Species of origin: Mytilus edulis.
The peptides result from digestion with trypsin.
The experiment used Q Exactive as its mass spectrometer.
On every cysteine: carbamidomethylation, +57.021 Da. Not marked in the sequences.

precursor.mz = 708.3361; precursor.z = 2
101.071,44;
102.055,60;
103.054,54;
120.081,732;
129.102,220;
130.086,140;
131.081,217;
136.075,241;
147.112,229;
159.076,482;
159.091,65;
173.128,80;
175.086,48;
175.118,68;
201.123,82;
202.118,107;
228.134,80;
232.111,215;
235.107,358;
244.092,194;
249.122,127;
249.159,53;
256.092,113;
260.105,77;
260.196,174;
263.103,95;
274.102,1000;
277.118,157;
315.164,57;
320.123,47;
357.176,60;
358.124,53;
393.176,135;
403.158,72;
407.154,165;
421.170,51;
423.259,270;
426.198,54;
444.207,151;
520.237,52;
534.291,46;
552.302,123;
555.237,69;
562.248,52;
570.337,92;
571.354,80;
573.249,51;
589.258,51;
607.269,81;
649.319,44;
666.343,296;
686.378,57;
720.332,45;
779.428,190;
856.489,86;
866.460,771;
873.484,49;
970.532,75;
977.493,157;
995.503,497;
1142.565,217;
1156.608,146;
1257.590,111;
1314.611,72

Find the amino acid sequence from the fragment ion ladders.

The precursor at m/z 708.3361, charge 2+, has a neutral mass of 1414.658 Da.

y series from the C-terminal end, starting value H2O + H+ (19.018):
y1 147.112: +128.094 = K
y2 260.196: +113.084 = L/I
y3 423.259: +163.063 = Y
y4 552.302: +129.043 = E
y5 666.343: +114.041 = N
y6 779.428: +113.085 = L/I
y7 866.460: +87.032 = S
y8 995.503: +129.043 = E
y9 1142.565: +147.062 = F
y10 1257.590: +115.025 = D
y11 1314.611: +57.021 = G
Last y ion to MH+: 101.05 = T

For the b series, read from the N-terminus and start from a proton (1.007):
b2 159.076: +158.069 = a gap that fits A + S, or G + T (order open)
b3 274.102: +115.026 = D
b4 421.170: +147.068 = F

We match the spectrum to TGDFESLNEYLK, calculated mass 1414.662 Da. These steps cannot tell L from I.

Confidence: 0.99
Fragment ions: {"y1 +K": 147.112, "y2 +L": 260.196, "y3 +Y": 423.259, "y4 +E": 552.302, "y5 +N": 666.343, "y6 +L": 779.428, "y7 +S": 866.460, "y8 +E": 995.503, "y9 +F": 1142.565, "y10 +D": 1257.590, "y11 +G": 1314.611, "b2 +TG": 159.076, "b3 +D": 274.102, "b4 +F": 421.170, "y1-H2O": 129.102, "y1-NH3": 130.086, "y4-H2O": 534.291, "y5-NH3": 649.319, "y8-H2O": 977.493, "b3-H2O": 256.092, "b4-H2O": 403.158, "a2": 131.081, "a4": 393.176, "internal SL-CO": 173.128, "internal SL": 201.123, "internal LN": 228.134, "internal DF-CO": 235.107, "internal NE": 244.092, "internal FE-CO": 249.122, "internal DF": 263.103, "internal FE": 277.118, "internal SLN": 315.164, "internal GDF": 320.123, "internal LNE": 357.176, "internal NEY": 407.154, "internal ESLN": 444.207, "internal LNEY": 520.237, "imm. E": 102.055, "imm. F": 120.081, "imm. Y": 136.075}